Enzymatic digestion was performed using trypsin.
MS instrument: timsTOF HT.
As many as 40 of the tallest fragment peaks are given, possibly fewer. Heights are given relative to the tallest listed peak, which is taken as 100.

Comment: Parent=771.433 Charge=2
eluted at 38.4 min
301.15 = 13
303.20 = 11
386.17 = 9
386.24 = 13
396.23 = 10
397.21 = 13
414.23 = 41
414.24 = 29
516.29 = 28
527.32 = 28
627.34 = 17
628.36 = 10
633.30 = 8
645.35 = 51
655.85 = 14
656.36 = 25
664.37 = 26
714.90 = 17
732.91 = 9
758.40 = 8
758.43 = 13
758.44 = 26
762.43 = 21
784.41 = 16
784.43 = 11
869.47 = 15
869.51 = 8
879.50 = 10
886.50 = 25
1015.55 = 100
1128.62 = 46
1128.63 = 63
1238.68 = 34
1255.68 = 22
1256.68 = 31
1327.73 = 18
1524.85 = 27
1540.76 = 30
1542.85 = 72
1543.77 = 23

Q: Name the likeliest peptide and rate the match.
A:
1) ITAQIEQIQEQIK (prob. 0.99)

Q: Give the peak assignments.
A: 645.35 = y5 | 758.44 = y6 | 886.50 = y7 | 1015.55 = y8 | 1128.63 = y9 | 1256.68 = y10 | 1327.73 = y11 | 664.37 = y11^2 | 714.90 = y12^2 | 414.23 = b4 | 527.32 = b5 | 656.36 = b6 | 784.41 = b7 | 627.34 = y5-18 | 869.47 = y7-17 | 1238.68 = y10-18 | 655.85 = y11-17^2 | 396.23 = b4-18 | 397.21 = b4-17 | 879.50 = b8-18 | 386.24 = a4 | 628.36 = a6 | 762.43 = parent-18^2 | 301.15 = int TAQ | 386.17 = int QEQ

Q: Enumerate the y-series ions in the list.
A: y5, y6, y7, y8, y9, y10, y11 and y12.

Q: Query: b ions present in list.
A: b4, b5, b6 and b7.

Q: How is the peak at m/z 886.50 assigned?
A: m/z 886.50 represents y7, namely the last 7 residues (QIQEQIK), charge 1+.